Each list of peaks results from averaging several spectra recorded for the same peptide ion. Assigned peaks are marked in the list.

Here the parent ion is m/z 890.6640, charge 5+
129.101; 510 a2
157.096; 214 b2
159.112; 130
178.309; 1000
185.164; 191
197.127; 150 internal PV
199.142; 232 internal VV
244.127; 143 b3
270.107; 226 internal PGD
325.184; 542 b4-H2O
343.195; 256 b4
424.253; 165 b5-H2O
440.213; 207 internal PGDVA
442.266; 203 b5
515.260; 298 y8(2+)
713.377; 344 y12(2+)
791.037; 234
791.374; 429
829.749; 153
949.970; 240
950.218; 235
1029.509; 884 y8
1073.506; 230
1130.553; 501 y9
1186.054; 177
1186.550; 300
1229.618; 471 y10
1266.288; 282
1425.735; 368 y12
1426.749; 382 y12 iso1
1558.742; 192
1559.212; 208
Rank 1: GVSVVVLPGDVALKPAPEGATM[Oxidation]HWYHAPQPVVTPEEEELRK
Estimated confidence: 60%

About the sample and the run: Source species: Escherichia coli. How were the ions fragmented? By HCD.